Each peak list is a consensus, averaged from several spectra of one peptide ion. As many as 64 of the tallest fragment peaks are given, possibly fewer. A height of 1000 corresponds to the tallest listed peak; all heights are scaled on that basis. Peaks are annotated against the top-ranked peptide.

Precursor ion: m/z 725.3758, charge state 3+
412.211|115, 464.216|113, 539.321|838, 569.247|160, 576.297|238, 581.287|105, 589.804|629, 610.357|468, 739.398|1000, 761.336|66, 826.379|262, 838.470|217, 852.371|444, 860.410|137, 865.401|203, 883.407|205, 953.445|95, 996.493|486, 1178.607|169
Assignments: 739.398 is y7 | 539.321 is y5 | 589.804 is y11(2+) | 996.493 is b9 | 610.357 is y6 | 826.379 is b7 | 576.297 is b5 | 838.470 is y8 | 883.407 is b8 | 865.401 is b8-H2O | 1178.607 is y11 | 569.247 is int(PENVE) | 581.287 is y11-NH3(2+)
Best candidate: AIDYLYSGIPENVEAPPVAR 0.90
PTMs: none | Calculated mass: 2173.1055 Da | Bond coverage: 8 of 19 | Order not fixed by the main ion series: A1-L5, Y6-S7, P10-N12, P16-R20

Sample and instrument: organism=Zea mays. Which fragmentation method? CID.